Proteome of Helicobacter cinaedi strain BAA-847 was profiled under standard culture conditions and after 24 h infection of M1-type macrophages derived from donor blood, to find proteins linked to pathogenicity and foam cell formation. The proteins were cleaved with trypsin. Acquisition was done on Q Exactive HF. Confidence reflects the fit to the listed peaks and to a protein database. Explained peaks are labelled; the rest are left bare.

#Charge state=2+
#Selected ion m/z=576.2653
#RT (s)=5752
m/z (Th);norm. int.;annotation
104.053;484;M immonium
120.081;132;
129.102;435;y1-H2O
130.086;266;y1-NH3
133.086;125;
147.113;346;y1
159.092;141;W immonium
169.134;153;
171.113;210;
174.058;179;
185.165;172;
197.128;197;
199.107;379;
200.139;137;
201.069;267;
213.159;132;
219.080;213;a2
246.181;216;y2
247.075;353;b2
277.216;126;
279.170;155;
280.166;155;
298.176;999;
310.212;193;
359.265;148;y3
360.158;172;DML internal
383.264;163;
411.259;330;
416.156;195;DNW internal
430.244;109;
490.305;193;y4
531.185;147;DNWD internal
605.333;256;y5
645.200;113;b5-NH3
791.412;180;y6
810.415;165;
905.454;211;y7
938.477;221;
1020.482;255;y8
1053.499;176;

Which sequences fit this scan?
MDNWDMLVK [0.99]

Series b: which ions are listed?
b2.

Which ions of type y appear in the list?
y1, y2, y3, y4, y5, y6, y7 and y8.

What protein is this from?
CTP synthase (pyrG, A0AAI8MLV7), residues 273 to 281.

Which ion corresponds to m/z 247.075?
Peak m/z 247.075 -> b2: the first 2 residues (MD), charge 1+.